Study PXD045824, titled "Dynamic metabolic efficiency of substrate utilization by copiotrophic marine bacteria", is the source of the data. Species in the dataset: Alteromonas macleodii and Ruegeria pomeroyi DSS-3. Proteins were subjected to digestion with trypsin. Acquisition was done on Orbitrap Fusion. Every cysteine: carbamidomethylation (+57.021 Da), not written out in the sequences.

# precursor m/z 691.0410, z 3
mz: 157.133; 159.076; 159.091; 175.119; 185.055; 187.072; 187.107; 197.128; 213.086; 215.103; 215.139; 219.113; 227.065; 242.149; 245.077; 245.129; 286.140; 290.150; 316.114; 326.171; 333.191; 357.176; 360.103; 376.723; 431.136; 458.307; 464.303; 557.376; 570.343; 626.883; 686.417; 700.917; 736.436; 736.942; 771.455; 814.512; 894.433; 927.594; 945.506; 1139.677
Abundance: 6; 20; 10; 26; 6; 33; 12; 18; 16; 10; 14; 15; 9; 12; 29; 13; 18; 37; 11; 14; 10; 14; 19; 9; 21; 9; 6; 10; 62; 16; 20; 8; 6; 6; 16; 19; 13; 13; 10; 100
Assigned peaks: 175.119 y1; 458.307 y4; 557.376 y5; 686.417 y6; 814.512 y7; 927.594 y8; 464.303 y8^2; 1139.677 y10; 570.343 y10^2; 626.883 y11^2; 771.455 y14^2; 187.072 b2; 316.114 b3; 431.136 b4; 159.076 a2; 187.107 int(DV-CO); 213.086 int(PD); 215.103 int(DV); 219.113 int(AF); 227.065 int(DE-H2O); 242.149 int(VAA); 245.077 int(DE); 286.140 int(DVA); 290.150 int(AAF); 326.171 int(LPD); 357.176 int(DVAA); 360.103 int(DED)
Likeliest peptide: ADEDVAAFLPDLKEVVALR
Posterior probability: 99%
Modifications: none
Calculated monoisotopic mass: 2070.0997 Da
Error: +0.7 ppm
Matched intensity: 82%
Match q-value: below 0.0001
Source protein: Metal-dependent carboxypeptidase (SPO2053, Q5LRS2)
Observed mass: 2070.101 Da
Order taken from the database: A1-D2, A6-F8, P10-D11, V16-L18